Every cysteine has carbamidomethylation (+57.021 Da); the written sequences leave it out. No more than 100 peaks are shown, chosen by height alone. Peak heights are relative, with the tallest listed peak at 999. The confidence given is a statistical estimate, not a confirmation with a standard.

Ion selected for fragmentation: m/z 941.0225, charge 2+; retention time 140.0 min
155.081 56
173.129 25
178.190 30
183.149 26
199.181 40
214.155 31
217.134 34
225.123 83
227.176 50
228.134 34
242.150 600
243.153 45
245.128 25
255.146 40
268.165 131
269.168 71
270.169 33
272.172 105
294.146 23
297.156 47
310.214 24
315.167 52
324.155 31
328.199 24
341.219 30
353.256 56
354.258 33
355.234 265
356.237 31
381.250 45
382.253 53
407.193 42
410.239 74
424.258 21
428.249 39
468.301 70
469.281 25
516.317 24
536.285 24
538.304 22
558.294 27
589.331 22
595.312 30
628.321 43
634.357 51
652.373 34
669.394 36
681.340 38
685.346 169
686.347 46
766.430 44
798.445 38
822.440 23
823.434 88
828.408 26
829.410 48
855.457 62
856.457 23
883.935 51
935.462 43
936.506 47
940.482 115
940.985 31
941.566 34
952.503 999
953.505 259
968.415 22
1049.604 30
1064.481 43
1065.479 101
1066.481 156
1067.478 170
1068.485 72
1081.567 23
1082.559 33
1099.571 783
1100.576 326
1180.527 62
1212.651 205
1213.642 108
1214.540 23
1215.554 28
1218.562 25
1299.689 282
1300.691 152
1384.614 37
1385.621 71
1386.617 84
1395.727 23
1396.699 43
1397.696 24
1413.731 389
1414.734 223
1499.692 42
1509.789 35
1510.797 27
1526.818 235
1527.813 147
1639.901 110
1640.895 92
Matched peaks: y2 +PR at 272.17; y5 +CPV at 628.32; y6 +G at 685.35; y8 +GI at 855.46; y9 +P at 952.50; y10 +F at 1099.57; y11 +I at 1212.65; y12 +S at 1299.69; y14 +LN at 1526.82; y15 +I at 1639.90; b2 +LQ at 242.15; b3 +I at 355.23; b6 +LNS at 669.39; y2-NH3 at 255.15; y13-NH3 at 1396.70; y14-NH3 at 1509.79; b2-NH3 at 225.12; b6-NH3 at 652.37; a2 at 214.16; int. PG at 155.08; int. IL-CO at 199.18; int. FP-CO at 217.13; int. IL at 227.18; int. LN at 228.13; int. FP at 245.13; int. PGI at 268.17; int. LNS-H2O at 297.16; int. LNS at 315.17; int. ILN at 341.22; int. ILNS at 428.25; int. QILN at 469.28; b2 iso1 at 243.15; b3 iso1 at 356.24; y6 iso1 at 686.35; y8 iso1 at 856.46; y9 iso1 at 953.51; y10 iso1 at 1100.58; y12 iso1 at 1300.69; y13-NH3 iso1 at 1397.70; y14-NH3 iso1 at 1510.80; y14 iso1 at 1527.81; y15 iso1 at 1640.90
Likeliest peptide: LQILNSIFPGIGCPVPR
Reliability: confident, 99%
Modifications: only the fixed ones
Calculated mass: 1880.0342 Da
Error: -2.0 ppm
Matched intensity: 64%
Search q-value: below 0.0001
Order not fixed by the main ion series: L1-Q2, L4-N5, G10-I11, C13-V15, P16-R17
Likely interfering peptide: EGILSDEIYCPPETAVLLGSYAVQAK (3+, m/z 941.81): y5 at 516.32; y8 at 823.43; y10 at 1049.60; b10 at 1180.53

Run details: The sample originates from Homo sapiens. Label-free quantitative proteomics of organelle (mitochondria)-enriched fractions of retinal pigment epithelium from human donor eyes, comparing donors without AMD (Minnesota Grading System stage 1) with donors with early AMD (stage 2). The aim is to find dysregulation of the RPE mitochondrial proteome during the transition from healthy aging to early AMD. Sample details: material: retinal pigment epithelium, organelle-enriched fraction; clinical group: no AMD (Minnesota Grading System stage 1). The protease here was trypsin. Analysis was carried out on Orbitrap Fusion Lumos.